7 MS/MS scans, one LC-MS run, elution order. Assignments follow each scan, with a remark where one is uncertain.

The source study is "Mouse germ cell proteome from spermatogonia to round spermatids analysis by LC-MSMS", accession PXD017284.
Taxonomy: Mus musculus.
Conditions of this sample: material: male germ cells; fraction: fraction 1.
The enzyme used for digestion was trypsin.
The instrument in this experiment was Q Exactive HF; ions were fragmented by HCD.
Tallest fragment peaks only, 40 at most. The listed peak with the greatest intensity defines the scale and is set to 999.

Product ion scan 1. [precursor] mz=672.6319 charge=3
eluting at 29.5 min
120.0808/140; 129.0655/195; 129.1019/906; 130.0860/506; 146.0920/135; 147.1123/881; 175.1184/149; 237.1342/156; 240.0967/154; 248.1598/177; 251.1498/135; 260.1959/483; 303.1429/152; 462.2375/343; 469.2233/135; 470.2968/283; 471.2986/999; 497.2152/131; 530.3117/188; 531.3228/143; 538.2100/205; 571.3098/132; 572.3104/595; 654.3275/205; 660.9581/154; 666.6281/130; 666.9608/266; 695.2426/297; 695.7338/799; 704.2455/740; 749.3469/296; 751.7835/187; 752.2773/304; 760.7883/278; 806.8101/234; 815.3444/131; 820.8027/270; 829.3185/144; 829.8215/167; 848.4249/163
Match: QQTQHAVEGDC[Carbamidomethyl]DIHVLK and a calcium ion in place of two protons (+37.947 Da), position not fixed by the fragments (0.40); or anything else (0.60)
Identified fragments: 129.1019 -> y1-H2O, 130.0860 -> y1-NH3, 147.1123 -> y1, 237.1342 -> internal-HV, 240.0967 -> b2-NH3, 251.1498 -> internal-IH, 260.1959 -> y2, 303.1429 -> b5-H2O++, 666.6281 -> p-H2O+++, 666.9608 -> p-NH3+++, 695.2426 -> b12-H2O++, 695.7338 -> b12-NH3++, 704.2455 -> b12++, 751.7835 -> b13-H2O++, 752.2773 -> b13-NH3++, 760.7883 -> b13++, 820.8027 -> b14-NH3++, 829.3185 -> b14++, 829.8215 -> b14++ isotope

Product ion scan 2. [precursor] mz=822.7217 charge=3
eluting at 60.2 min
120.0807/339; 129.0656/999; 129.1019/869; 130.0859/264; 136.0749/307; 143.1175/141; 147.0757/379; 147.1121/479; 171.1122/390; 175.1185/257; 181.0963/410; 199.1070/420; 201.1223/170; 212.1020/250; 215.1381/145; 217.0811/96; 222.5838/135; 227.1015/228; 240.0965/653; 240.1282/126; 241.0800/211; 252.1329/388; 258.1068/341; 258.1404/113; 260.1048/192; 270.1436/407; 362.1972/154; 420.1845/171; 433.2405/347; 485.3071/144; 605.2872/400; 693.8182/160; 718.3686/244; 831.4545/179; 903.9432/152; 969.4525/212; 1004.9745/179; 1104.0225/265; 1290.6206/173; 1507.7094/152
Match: EQPTAMGLESEDTDKLLGDASQK at M+3 (0.90)
Share of listed intensity explained: 45%
Identified fragments: 129.1019 -> y1-H2O, 130.0859 -> y1-NH3, 147.1121 -> y1, 240.0965 -> b2-H2O, 241.0800 -> b2-NH3, 252.1329 -> internal-PTA-H2O, 258.1068 -> b2, 258.1404 -> y2-NH3, 260.1048 -> internal-AMG, 270.1436 -> internal-PTA, 362.1972 -> y3, 433.2405 -> y4, 605.2872 -> y6, 718.3686 -> y7, 831.4545 -> y8

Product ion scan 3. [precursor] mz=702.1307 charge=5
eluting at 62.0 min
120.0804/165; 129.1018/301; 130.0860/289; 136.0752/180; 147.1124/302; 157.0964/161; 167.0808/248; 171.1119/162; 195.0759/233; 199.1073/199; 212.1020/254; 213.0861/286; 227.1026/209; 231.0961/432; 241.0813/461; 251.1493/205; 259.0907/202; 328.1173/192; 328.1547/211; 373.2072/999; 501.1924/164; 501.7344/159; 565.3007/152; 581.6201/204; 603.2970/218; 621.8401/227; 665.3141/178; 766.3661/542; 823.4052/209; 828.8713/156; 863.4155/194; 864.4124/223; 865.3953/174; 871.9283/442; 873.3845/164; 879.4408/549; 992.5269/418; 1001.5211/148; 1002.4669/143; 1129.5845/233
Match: EESPTELESAHHPFTAPNSSDIHLLYTEPEK at M+1 (0.90)
Share of listed intensity explained: 80%
Identified fragments: 120.0804 -> Imm-F, 129.1018 -> y1-H2O, 130.0860 -> y1-NH3, 136.0752 -> Imm-Y, 147.1124 -> y1, 171.1119 -> internal-PT-CO, 199.1073 -> internal-PT, 212.1020 -> internal-PN, 227.1026 -> internal-EP, 231.0961 -> a2, 241.0813 -> b2-H2O, 251.1493 -> internal-IH, 259.0907 -> b2, 328.1173 -> b3-H2O, 373.2072 -> y3, 501.1924 -> internal-PNSSD, 565.3007 -> y9++, 581.6201 -> y15+++, 603.2970 -> y5, 621.8401 -> y10++, 766.3661 -> y6, 823.4052 -> y14++, 863.4155 -> y15-NH3++, 864.4124 -> y23+++, 871.9283 -> y15++, 873.3845 -> b16-H2O++, 879.4408 -> y7, 992.5269 -> y8, 1129.5845 -> y9

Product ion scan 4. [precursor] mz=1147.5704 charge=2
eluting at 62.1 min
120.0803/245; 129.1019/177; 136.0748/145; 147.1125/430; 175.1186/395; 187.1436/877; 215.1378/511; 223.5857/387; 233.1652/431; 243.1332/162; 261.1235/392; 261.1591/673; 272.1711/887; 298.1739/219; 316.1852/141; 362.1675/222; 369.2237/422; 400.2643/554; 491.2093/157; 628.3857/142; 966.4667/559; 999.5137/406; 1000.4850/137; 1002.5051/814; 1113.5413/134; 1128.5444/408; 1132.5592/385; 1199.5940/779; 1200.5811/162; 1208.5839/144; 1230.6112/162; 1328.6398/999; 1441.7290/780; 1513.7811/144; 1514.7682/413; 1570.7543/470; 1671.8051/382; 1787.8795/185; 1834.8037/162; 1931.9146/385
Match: LFTPYTEIEAENEQVEKPR at M+1 (0.99)
Share of listed intensity explained: 65%
Identified fragments: 120.0803 -> Imm-F, 136.0748 -> Imm-Y, 175.1186 -> y1, 215.1378 -> internal-EI-CO, 233.1652 -> a2, 243.1332 -> internal-EI, 261.1235 -> internal-PY, 261.1591 -> b2, 272.1711 -> y2, 362.1675 -> internal-TPY, 400.2643 -> y3, 491.2093 -> internal-PYTE, 628.3857 -> y5, 966.4667 -> y16++, 999.5137 -> y8, 1128.5444 -> y9, 1199.5940 -> y10, 1328.6398 -> y11, 1441.7290 -> y12, 1570.7543 -> y13, 1671.8051 -> y14, 1931.9146 -> y16

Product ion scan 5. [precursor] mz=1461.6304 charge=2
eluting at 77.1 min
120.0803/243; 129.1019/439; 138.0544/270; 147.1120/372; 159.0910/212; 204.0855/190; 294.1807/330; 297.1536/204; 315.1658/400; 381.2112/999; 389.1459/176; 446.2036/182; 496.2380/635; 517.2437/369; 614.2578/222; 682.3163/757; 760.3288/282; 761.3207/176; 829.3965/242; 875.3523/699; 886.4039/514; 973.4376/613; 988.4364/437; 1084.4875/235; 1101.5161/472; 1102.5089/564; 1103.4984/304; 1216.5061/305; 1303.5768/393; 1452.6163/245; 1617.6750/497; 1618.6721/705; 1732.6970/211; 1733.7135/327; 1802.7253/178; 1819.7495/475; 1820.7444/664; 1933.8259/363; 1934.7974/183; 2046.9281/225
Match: KADMANEDLLSDGTNENESGFWDSFK at M+2 (0.99)
Share of listed intensity explained: 82%
Identified fragments: 120.0803 -> Imm-F, 129.1019 -> y1-H2O, 147.1120 -> y1, 159.0910 -> Imm-W, 294.1807 -> y2, 297.1536 -> b3-H2O, 315.1658 -> b3, 381.2112 -> y3, 389.1459 -> internal-WDS, 446.2036 -> b4, 496.2380 -> y4, 517.2437 -> b5, 614.2578 -> b6-NH3, 682.3163 -> y5, 760.3288 -> b7, 875.3523 -> b8, 886.4039 -> y7, 973.4376 -> y8, 988.4364 -> b9, 1084.4875 -> b10-NH3, 1101.5161 -> b10, 1216.5061 -> y10, 1303.5768 -> b12, 1617.6750 -> y14, 1618.6721 -> y14 isotope, 1732.6970 -> y15, 1733.7135 -> y15 isotope, 1802.7253 -> y16-NH3, 1819.7495 -> y16, 1820.7444 -> y16 isotope

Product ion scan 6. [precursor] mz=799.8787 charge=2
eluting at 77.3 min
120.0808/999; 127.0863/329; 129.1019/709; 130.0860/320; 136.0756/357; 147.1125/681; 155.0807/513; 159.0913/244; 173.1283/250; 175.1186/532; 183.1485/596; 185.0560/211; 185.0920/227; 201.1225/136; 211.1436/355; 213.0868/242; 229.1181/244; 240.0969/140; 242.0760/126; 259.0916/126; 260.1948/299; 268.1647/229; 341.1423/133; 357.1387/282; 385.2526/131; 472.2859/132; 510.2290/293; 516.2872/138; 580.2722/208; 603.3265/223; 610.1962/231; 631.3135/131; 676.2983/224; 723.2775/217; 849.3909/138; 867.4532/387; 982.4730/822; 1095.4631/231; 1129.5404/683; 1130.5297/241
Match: DSGPLFN[Deamidated]TDYDILK (0.90)
Share of listed intensity explained: 65%
Identified fragments: 120.0808 -> Imm-F, 127.0863 -> internal-GP-CO, 129.1019 -> y1-H2O, 130.0860 -> y1-NH3, 136.0756 -> Imm-Y, 147.1125 -> y1, 155.0807 -> internal-GP, 183.1485 -> internal-PL-CO, 185.0560 -> b2-H2O, 201.1225 -> internal-DI-CO, 211.1436 -> internal-PL, 229.1181 -> internal-DI, 242.0760 -> b3-H2O, 260.1948 -> y2, 268.1647 -> internal-GPL, 357.1387 -> b4, 867.4532 -> y7, 982.4730 -> y8, 1129.5404 -> y9

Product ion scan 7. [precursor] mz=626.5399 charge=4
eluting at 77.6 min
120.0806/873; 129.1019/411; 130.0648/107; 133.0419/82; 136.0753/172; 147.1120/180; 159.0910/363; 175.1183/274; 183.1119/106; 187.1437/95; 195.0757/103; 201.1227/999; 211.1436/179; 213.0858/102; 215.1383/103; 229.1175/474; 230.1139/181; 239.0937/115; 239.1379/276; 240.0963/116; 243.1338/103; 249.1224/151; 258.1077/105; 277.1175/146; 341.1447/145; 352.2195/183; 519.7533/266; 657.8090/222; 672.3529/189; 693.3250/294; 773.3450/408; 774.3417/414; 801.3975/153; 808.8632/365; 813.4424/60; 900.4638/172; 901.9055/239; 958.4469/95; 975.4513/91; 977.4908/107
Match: DLETQLWAC[Carbamidomethyl]AFEPAREEGHSR at M+1 (0.90)
Share of listed intensity explained: 61%
Identified fragments: 120.0806 -> Imm-F, 133.0419 -> Imm-C(cam), 159.0910 -> Imm-W, 175.1183 -> y1, 201.1227 -> a2, 215.1383 -> internal-LE-CO, 229.1175 -> b2, 230.1139 -> internal-TQ, 243.1338 -> internal-LE, 249.1224 -> internal-FE-CO, 277.1175 -> internal-FE, 519.7533 -> y9++, 657.8090 -> y11++, 693.3250 -> y12++, 773.3450 -> y13++, 808.8632 -> y14++, 901.9055 -> y15++, 958.4469 -> y16++